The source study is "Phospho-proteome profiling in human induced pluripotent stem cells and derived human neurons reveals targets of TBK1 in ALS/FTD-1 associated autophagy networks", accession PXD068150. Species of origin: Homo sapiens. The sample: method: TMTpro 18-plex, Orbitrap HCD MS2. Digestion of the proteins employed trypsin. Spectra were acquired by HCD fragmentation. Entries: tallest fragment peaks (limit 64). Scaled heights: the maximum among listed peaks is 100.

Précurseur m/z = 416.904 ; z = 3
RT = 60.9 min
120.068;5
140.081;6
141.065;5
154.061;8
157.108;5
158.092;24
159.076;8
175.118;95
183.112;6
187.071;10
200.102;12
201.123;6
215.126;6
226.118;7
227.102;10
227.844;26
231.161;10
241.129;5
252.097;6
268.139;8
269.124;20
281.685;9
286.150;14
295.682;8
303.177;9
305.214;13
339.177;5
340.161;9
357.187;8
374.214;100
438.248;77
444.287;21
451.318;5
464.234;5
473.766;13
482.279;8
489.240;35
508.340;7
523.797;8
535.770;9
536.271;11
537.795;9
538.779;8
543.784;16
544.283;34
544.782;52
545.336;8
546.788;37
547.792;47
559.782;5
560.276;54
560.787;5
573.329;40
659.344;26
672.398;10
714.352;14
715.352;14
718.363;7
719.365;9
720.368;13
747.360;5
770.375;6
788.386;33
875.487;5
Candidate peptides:
* (+304.21)-REVADAQR, probability 0.99
Mods: a TMTpro tag on the N-terminus
Formula: C45[13C]7H90N16[15N]2O17
Calculated mass: 1247.6907 Da
Bonds covered: 7 of 7
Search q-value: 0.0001
Protein match: Cingulin (CGN, Q9P2M7)
Measured neutral mass: 1247.690 Da
Stretches of unproven order: none
Peak assignments:
175.118	y1
303.177	y2
374.214	y3
489.240	y4
560.276	y5
659.344	y6
788.386	y7
231.161	b1²⁺
295.682	b2²⁺
875.487	b5
438.248	b5²⁺
473.766	b6²⁺
537.795	b7²⁺
157.108	y1-H2O
158.092	y1-NH3
286.150	y2-NH3
357.187	y3-NH3
770.375	y7-H2O
573.329	b2-NH3
672.398	b3-NH3
159.076	internal-AD-CO
187.071	internal-AD
200.102	internal-AQ
305.214	intact tag